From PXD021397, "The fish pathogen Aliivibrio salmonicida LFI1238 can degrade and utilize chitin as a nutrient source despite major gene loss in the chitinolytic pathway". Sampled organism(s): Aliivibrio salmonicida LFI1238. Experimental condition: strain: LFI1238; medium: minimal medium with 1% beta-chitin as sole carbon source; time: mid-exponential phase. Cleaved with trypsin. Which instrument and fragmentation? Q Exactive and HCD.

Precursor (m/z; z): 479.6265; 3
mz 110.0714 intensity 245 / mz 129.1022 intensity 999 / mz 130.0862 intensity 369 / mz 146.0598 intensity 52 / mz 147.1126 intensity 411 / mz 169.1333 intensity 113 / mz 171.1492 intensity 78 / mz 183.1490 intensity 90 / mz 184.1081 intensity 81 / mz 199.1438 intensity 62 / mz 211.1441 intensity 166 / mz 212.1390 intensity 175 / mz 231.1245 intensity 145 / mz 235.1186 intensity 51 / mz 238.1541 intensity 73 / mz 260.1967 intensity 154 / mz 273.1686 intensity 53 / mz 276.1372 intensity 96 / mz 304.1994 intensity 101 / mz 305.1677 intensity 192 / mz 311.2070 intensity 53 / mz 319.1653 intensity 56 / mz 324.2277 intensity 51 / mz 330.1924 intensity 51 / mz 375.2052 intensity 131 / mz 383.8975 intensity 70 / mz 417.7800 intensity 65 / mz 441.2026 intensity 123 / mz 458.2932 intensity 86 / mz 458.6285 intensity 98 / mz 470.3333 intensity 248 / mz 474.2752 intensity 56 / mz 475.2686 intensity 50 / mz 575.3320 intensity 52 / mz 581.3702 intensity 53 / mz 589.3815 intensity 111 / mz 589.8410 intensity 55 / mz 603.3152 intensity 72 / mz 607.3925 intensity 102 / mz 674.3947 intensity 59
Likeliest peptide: M[+15.9949]KVVEVKHPLIK (secure)
Formula: C66H117N17O16S
Calculated mass: 1435.8585 Da
Mass error: -0.6 ppm
Backbone bonds with an ion: 8 of 11
Protein match: Uracil phosphoribosyltransferase (upp, B6EJU2)
Position in protein: 1-12
Organism: Aliivibrio salmonicida
Peak identities:
mz 110.0714 intensity 245 label imm H / mz 129.1022 intensity 999 label y(1)-18 / mz 130.0862 intensity 369 label y(1)-17 / mz 146.0598 intensity 52 label n/a / mz 147.1126 intensity 411 label y(1) / mz 169.1333 intensity 113 label n/a / mz 171.1492 intensity 78 label int(VV-28) / mz 183.1490 intensity 90 label int(PL-28) / mz 184.1081 intensity 81 label n/a / mz 199.1438 intensity 62 label int(VV) / mz 211.1441 intensity 166 label int(PL) / mz 212.1390 intensity 175 label b(2)-64 / mz 231.1245 intensity 145 label n/a / mz 235.1186 intensity 51 label int(HP) / mz 238.1541 intensity 73 label n/a / mz 260.1967 intensity 154 label y(2) / mz 273.1686 intensity 53 label n/a / mz 276.1372 intensity 96 label b(2) / mz 304.1994 intensity 101 label y(5)(2+) / mz 305.1677 intensity 192 label n/a / mz 311.2070 intensity 53 label b(3)-64 / mz 319.1653 intensity 56 label n/a / mz 324.2277 intensity 51 label int(PLI) / mz 330.1924 intensity 51 label n/a / mz 375.2052 intensity 131 label b(3) / mz 383.8975 intensity 70 label n/a / mz 417.7800 intensity 65 label y(7)(2+) / mz 441.2026 intensity 123 label n/a / mz 458.2932 intensity 86 label precursor-64(3+) / mz 458.6285 intensity 98 label precursor-64(3+) 13C / mz 470.3333 intensity 248 label y(4) / mz 474.2752 intensity 56 label b(4) / mz 475.2686 intensity 50 label b(8)-18(2+) / mz 575.3320 intensity 52 label n/a / mz 581.3702 intensity 53 label y(10)(2+) / mz 589.3815 intensity 111 label n/a / mz 589.8410 intensity 55 label n/a / mz 603.3152 intensity 72 label b(5) / mz 607.3925 intensity 102 label y(5) / mz 674.3947 intensity 59 label n/a